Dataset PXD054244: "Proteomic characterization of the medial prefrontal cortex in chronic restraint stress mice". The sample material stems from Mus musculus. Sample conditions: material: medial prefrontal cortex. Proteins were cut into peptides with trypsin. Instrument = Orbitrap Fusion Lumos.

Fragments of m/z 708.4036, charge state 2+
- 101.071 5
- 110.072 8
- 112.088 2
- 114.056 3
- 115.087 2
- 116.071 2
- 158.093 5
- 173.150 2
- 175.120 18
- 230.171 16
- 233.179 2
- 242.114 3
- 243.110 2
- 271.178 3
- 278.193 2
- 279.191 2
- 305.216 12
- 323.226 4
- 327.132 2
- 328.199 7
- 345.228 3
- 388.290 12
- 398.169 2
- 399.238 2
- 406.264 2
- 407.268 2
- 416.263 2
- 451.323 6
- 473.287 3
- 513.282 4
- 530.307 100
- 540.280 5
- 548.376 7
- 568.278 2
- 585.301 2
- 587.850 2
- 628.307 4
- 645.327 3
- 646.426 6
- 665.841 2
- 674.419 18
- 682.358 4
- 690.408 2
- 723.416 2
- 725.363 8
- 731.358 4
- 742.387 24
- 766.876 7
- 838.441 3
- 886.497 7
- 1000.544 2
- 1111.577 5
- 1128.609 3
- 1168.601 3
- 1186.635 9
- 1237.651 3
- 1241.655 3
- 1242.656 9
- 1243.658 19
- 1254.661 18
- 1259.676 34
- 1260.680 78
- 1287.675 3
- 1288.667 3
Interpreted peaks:
101.07  immonium Q
112.09  immonium R-17
114.06  b1
158.09  y1-17
175.12  y1
242.11  b2
243.11  internal GGAG
271.18  y2-17
305.22  intact tag
327.13  internal PDGG
328.20  y3-17
345.23  y3
398.17  internal PDGGA
399.24  y4-17
416.26  y4
473.29  y5
513.28  y6-17
530.31  y6
587.85  y9(2+)
628.31  y7-17
645.33  y7
646.43  a3
674.42  b3
725.36  y8-17
742.39  y8
886.50  b5
1000.54  b7
1111.58  b9-17
1128.61  b9
Proposed peptides:
  [Acetyl]-AQK[TMTpro]PDGGAGLR [very strong]
Modified residues: acetylation on the N-terminus and a TMTpro tag on K3
Formula: C54[13C]7H103N17[15N]2O19
Share of listed intensity explained: 48%
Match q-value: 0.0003
Protein match: Melanoma-associated antigen D1 (Maged1, Q9QYH6)
Position in protein: 2-12
Taxon: Mus musculus
Stretches of unproven order: none